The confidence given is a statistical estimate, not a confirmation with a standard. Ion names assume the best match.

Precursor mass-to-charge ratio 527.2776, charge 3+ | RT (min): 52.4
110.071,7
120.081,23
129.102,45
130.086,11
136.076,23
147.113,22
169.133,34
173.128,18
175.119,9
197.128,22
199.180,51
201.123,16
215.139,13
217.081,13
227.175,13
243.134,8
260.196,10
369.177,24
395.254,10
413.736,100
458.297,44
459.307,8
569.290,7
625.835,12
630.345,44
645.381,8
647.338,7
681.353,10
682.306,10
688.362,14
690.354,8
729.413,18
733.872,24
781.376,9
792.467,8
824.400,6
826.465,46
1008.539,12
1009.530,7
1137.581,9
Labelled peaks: 147.113 is y1, 260.196 is y2, 792.467 is y6, 1008.539 is y8, 1137.581 is y9, 569.290 is y9^2+, 625.835 is y10^2+, 690.354 is y11^2+, 733.872 is y12^2+, 201.123 is b2, 129.102 is y1-18, 130.086 is y1-17, 681.353 is y11-18^2+, 173.128 is a2, 120.081 is imm. F
Sequences that fit:
* LSEIESEFKEQLK (almost certain)
Elemental formula: C70H114N16O25
Precursor mass error: -2.0 ppm
Intensity explained: 30%
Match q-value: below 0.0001
Precursor neutral mass: 1578.811 Da
Apparently also in the isolation window: LIPVGDPTLK/2 at m/z 526.82, with 227.175 is b2, 458.297 is y4, 630.345 is y6, 729.413 is y7, 826.465 is y8

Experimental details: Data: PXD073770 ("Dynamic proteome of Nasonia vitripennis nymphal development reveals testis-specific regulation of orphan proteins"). Sampled organism(s): Nasonia vitripennis. Peptides were produced with trypsin as the protease. The instrument used was Q Exactive HF.